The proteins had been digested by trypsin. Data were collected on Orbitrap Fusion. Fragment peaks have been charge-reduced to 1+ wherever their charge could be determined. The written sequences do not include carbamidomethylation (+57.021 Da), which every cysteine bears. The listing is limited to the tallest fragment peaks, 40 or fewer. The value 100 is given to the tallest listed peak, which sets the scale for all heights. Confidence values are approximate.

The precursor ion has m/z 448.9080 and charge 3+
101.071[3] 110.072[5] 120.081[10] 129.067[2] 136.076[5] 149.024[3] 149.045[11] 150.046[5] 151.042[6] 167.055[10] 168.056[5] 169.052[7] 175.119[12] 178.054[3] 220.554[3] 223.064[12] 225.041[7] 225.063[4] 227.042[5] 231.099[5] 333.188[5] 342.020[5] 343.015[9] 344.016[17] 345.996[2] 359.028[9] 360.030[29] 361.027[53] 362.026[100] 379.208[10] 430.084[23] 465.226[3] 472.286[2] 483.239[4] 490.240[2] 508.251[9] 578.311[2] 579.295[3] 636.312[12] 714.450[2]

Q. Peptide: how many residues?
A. The peptide has 12 residues.

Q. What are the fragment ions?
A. [(175.119, "y1 +R"), (379.208, "y3 +GF"), (508.251, "y4 +E"), (579.295, "y5 +A"), (636.312, "y6 +G"), (483.239, "b4"), (490.240, "y4-H2O"), (465.226, "b4-H2O"), (578.311, "b5-H2O"), (110.072, "immonium H"), (120.081, "immonium F")]

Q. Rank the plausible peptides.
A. MIHTLLGAEGFR 99%

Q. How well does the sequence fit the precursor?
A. theoretical_mz=448.9079; error=+0.1 ppm.

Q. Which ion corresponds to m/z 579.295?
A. Peak at m/z 579.295, assigned y5: the last 5 residues (AEGFR), charge 1+.

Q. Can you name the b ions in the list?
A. b4.